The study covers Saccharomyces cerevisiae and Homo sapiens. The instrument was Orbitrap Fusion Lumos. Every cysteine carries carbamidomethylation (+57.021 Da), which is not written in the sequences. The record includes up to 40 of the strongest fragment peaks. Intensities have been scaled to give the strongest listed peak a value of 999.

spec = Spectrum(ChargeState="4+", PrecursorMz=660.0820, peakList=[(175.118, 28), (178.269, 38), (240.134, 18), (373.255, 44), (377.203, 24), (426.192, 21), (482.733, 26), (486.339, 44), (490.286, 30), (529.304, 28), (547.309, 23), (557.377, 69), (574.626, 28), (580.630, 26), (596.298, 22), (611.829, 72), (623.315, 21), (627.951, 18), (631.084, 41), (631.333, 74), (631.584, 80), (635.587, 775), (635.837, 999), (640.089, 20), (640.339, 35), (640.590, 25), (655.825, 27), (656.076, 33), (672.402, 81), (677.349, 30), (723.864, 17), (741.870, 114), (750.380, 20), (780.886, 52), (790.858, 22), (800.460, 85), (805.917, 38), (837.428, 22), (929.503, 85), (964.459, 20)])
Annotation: 175.118 = y1 | 373.255 = y3 | 486.339 = y4 | 557.377 = y5 | 672.402 = y6 | 800.460 = y7 | 929.503 = y8 | 529.304 = y9++ | 723.864 = y12++ | 780.886 = y13++ | 837.428 = y14++ | 426.192 = b6++ | 964.459 = b7 | 482.733 = b7++ | 596.298 = b9++ | 790.858 = b12++ | 377.203 = b6-H3PO4++ | 490.286 = b8-H3PO4++ | 547.309 = b9-H3PO4++ | 611.829 = b10-H3PO4++ | 677.349 = b11-H3PO4++ | 741.870 = b12-H3PO4++ | 805.917 = b13-H3PO4++ | 635.587 = p-H3PO4++++ | 655.825 = p-NH3++++ | 635.837 = p-H3PO4++++ iso1 | 656.076 = p-NH3++++ iso1
Candidate: RLS(+79.97)REEIINEMEKEQDAIVVR (high, 99%)
Mods: phosphorylation on S3
Molecular formula: C107H186N33O40PS
Intensity explained: 86%
Bond coverage: 12 of 20
Order not fixed by the main ion series: R1-E6, E10-E12